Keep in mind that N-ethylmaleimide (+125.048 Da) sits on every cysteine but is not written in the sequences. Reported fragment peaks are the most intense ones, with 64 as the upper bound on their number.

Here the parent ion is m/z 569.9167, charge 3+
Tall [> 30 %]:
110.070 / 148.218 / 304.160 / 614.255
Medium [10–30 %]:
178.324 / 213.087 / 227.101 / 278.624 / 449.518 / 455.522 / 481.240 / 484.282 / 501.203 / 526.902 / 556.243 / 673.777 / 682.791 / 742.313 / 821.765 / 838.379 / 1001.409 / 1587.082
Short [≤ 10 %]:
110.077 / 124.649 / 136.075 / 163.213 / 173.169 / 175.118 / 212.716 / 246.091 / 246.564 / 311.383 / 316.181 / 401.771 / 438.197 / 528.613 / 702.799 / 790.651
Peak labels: 175.118 y1 +R, 304.160 y2 +E, 556.243 y4 +HD, 278.624 y4^2+, 742.313 y6 +GE, 1001.409 y8 +MQ, 501.203 y8^2+, 614.255 y10^2+ +PE, 682.791 y11^2+ +H, 526.902 y13^3+ +TL, 481.240 b4, 838.379 b7 +PEM, 702.799 b12^2+, 673.777 y11-H2O^2+, 213.087 b2-H2O, 316.181 a3, 227.101 int(PE), 110.070 imm. H
Sequence: [Acetyl]-STLHPEMQGEHDER
Match confidence: almost certain, 99%
Elemental formula: C69H106N22O27S
Calculated mass: 1706.7318 Da
Precursor error: -2.1 ppm
Intensity explained: 64%
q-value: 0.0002
Source protein: Sodium/calcium exchanger protein-domain containing protein (AAT19DRAFT_8592, A0A2T0AHQ4)
Location: 2-15
Species: Rhodotorula toruloides

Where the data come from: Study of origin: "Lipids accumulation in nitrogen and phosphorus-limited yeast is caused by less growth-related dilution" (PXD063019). The study's record names Yarrowia lipolytica and Rhodotorula toruloides. Conditions of this sample: strain: IFO0880; material: cells; method: label-free data-dependent acquisition, Orbitrap Fusion Lumos. The sample was digested using trypsin. Spectra were acquired by HCD fragmentation.